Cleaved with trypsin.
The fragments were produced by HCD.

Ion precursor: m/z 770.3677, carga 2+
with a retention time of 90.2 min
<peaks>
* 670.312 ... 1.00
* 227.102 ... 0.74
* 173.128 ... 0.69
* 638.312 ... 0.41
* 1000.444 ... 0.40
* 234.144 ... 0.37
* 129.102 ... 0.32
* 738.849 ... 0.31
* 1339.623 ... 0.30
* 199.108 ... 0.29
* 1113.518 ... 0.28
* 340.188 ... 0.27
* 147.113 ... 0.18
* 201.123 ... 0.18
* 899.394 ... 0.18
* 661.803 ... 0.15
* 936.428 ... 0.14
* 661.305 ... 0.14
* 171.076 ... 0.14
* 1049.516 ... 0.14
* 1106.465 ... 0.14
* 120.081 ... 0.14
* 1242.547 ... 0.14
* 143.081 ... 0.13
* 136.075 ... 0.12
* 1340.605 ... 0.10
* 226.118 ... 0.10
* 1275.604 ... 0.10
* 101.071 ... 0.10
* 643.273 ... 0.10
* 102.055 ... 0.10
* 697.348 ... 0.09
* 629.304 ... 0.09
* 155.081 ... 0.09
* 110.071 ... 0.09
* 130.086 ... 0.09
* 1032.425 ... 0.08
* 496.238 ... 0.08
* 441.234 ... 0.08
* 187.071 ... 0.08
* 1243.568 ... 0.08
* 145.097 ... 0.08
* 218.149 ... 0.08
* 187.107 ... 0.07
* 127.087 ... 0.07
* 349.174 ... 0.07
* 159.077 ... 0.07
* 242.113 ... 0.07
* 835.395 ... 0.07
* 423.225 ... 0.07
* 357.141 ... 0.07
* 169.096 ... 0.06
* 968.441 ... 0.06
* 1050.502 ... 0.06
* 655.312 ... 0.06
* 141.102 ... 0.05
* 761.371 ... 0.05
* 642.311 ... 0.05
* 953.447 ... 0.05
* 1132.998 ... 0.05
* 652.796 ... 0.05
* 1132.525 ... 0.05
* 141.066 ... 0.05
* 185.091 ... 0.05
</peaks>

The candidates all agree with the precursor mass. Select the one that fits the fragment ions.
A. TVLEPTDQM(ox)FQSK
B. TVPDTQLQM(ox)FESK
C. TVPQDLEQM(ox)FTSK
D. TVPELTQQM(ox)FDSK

Answer: D, TVPELTQQM(ox)FDSK.

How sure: near certain
Fragment ions:
101.071: imm. Q
102.055: imm. E
120.081: imm. F
129.102: y1-H2O
130.086: y1-NH3
147.113: y1
173.128: a2
199.108: int. PE-CO
201.123: b2
227.102: int. PE
234.144: y2
340.188: int. PEL
349.174: y3
441.234: int. PELT
496.238: y4
638.312: y11-CH4SO++
643.273: y5
661.305: y11-H2O++
661.803: y11-NH3++
670.312: y11++
697.348: int. PELTQQ
761.371: precursor-H2O++
835.395: y7-CH4SO
899.394: y7
1000.444: y8
1113.518: y9
1242.547: y10
1339.623: y11